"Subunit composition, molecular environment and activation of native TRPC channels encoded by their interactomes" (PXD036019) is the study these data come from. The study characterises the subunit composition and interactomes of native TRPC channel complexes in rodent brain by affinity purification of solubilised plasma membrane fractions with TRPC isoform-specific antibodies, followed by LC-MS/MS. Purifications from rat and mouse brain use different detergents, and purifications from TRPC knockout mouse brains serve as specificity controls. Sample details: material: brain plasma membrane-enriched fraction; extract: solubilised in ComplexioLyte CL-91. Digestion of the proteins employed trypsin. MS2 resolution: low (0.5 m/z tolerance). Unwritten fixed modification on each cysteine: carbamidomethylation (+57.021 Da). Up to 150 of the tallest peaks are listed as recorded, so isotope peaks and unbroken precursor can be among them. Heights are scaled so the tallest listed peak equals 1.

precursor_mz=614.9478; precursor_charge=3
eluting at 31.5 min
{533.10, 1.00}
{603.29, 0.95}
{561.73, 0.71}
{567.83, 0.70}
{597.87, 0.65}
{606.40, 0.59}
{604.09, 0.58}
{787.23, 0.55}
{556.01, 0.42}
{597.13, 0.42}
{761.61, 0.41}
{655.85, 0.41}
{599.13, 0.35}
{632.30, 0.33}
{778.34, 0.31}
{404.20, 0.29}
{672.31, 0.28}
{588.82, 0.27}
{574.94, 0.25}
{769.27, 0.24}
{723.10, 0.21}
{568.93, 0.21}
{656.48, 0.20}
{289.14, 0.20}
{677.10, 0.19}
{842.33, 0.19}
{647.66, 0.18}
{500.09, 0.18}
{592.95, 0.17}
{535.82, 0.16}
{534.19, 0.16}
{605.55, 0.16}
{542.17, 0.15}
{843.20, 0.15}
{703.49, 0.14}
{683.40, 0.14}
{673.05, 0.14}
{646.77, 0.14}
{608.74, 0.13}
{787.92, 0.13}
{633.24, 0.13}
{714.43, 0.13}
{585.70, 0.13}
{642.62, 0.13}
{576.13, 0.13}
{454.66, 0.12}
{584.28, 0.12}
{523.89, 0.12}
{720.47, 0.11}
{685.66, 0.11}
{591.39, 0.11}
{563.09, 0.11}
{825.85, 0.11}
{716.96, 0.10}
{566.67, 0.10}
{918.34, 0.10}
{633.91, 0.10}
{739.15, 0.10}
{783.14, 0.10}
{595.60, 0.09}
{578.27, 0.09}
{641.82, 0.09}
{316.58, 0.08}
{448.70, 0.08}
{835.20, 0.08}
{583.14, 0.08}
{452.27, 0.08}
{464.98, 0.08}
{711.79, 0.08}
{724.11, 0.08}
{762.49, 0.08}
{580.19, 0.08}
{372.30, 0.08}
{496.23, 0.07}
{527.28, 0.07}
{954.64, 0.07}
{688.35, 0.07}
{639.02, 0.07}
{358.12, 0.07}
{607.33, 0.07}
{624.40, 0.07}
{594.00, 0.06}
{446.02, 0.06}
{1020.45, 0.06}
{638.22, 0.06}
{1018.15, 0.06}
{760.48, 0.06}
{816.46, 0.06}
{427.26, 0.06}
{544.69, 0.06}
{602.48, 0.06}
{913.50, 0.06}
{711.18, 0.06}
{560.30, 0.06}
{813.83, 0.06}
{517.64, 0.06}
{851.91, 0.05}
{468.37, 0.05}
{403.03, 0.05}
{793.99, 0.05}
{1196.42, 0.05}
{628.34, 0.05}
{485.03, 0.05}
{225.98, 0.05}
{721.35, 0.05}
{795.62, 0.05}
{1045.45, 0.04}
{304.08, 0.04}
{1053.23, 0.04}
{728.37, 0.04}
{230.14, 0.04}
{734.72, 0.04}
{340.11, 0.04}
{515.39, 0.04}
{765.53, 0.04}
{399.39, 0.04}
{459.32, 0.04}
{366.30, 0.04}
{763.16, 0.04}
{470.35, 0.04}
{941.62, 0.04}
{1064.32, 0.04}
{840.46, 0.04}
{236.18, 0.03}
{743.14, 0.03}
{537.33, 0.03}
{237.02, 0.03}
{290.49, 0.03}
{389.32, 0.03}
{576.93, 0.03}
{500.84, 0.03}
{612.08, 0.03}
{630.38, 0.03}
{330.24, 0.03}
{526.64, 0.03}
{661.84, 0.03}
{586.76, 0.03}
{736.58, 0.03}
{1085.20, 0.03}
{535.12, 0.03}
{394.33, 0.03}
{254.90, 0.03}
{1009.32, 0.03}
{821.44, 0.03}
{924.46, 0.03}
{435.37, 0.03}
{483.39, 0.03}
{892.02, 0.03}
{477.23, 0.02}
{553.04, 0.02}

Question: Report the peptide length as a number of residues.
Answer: 16 amino acid residues.

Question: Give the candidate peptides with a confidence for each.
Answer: AAQQTKGSYM(ox)EVEDNR, probability 99%

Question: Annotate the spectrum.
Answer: y2 at 289.14, y3 at 404.20, y7 2+ at 454.66, y4 at 533.10, y4 M+1 at 534.19, y14 3+ at 567.83, b11 2+ at 606.40, y10 2+ at 608.74, b6 at 628.34, y5 at 632.30, y5 M+1 at 633.24, b12-H2O 2+ at 646.77, b12 2+ at 655.85, y11 2+ at 672.31, b13 2+ at 720.47, y12 2+ at 723.10, b14 2+ at 778.34, y13 2+ at 787.23, b15-H2O 2+ at 825.85, b15 2+ at 835.20